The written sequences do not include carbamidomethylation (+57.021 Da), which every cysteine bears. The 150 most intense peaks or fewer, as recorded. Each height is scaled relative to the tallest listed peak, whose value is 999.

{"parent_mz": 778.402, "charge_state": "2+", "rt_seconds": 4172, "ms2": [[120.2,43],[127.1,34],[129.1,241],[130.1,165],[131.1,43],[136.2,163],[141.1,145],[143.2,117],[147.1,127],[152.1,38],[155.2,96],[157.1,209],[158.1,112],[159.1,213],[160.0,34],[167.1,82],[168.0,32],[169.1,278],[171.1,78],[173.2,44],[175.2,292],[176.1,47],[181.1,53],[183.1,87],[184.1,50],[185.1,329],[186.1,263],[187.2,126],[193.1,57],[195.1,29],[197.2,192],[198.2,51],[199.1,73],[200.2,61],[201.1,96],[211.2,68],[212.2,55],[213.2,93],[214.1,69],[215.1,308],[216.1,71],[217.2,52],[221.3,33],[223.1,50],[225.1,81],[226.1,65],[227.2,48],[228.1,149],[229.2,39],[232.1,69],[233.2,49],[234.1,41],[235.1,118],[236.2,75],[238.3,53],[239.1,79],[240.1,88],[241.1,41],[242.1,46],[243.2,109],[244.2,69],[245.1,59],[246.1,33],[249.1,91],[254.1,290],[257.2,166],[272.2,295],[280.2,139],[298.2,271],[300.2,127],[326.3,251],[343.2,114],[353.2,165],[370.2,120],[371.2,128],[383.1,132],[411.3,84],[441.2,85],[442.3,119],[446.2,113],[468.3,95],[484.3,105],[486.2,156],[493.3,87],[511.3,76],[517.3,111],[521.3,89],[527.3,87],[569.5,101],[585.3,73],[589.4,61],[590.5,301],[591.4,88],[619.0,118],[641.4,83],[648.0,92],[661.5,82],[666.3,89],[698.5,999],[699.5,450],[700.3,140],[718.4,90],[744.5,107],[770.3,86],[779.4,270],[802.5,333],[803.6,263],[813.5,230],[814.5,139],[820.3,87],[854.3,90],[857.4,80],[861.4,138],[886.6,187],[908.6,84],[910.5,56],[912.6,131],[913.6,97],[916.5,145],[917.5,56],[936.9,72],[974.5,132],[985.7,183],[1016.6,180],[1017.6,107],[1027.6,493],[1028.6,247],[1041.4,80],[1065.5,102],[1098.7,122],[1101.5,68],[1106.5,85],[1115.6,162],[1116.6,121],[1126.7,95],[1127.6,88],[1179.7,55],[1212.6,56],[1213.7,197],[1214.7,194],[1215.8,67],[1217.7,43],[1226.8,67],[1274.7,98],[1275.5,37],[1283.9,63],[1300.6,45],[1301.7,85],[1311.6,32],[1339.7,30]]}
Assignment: ASPSSVDVDPLALER
Estimated confidence: 99%
Competing matches: none close
PTMs: none; Share of listed intensity explained: 23%; Cleavages seen: 9 of 14; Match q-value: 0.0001; Protein's organism: Mycolicibacterium smegmatis; Measured neutral mass: 1554.789 Da; Residues the ladder does not order: A1-S2, P10-E14
Fragment assignments: 175.2 = y1+, 698.5 = y6+, 813.5 = y7+, 912.6 = y8+, 1027.6 = y9+, 1126.7 = y10+, 1213.7 = y11+, 1300.6 = y12+, 159.1 = b2+, 343.2 = b4+, 141.1 = b2-H2O+, 238.3 = b3-H2O+, 511.3 = b6-H2O+, 228.1 = a3+, 699.5 = y6+ 13C, 814.5 = y7+ 13C, 913.6 = y8+ 13C, 1028.6 = y9+ 13C

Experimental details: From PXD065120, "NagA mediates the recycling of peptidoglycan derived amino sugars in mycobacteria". Sample: Mycolicibacterium smegmatis. The sample: material: whole cells; medium: Middlebrook 7H9; time: mid-exponential phase (OD600 0.8); genotype: wild type. Digested with trypsin. The measurements were made on Orbitrap Fusion. Low-resolution MS/MS; allow 0.5 m/z on fragment masses.